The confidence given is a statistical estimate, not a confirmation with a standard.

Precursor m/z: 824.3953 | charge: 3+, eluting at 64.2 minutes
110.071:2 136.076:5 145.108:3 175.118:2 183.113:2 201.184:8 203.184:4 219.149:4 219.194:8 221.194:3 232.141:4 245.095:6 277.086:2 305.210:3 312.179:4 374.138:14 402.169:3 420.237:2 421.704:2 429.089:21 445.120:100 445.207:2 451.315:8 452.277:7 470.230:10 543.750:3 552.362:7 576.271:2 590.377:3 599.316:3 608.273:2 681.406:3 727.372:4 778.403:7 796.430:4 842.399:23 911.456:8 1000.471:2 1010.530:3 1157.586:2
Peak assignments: 305.210 is intact tag, 374.138 is int. PM[+15.9949]E, 451.315 is y1, 452.277 is b1, 552.362 is y2, 599.316 is b2, 681.406 is y3, 727.372 is b3, 778.403 is b4-CH4SO, 796.430 is y4, 842.399 is b4, 911.456 is y5, 1010.530 is y6, 1157.586 is y7
Call: [+304.2054]-FM[+15.9949]QDPM[+15.9949]EVFVDDETK[+304.2054] (90%)
PTMs: an iTRAQ 8-plex tag on the N-terminus, oxidation on M2, oxidation on M6 and an iTRAQ 8-plex tag on K15
Formula: C94[13C]14H167N23[15N]2O36S2
Monoisotopic mass: 2470.1857 Da
Error: -8.8 ppm
Explained intensity: 32%
Order not fixed by the main ion series: P5-V8

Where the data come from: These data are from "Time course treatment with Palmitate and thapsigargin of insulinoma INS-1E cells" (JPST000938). Sample from Rattus rattus. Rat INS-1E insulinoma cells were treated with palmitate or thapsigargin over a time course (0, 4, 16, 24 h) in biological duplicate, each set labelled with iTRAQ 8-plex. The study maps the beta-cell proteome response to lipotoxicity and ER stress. Experimental condition: material: INS-1E insulinoma cells; strain: INS-1E. The proteins had been digested by trypsin. Mass spectrometer: LTQ Orbitrap Velos. Fragmentation method: HCD.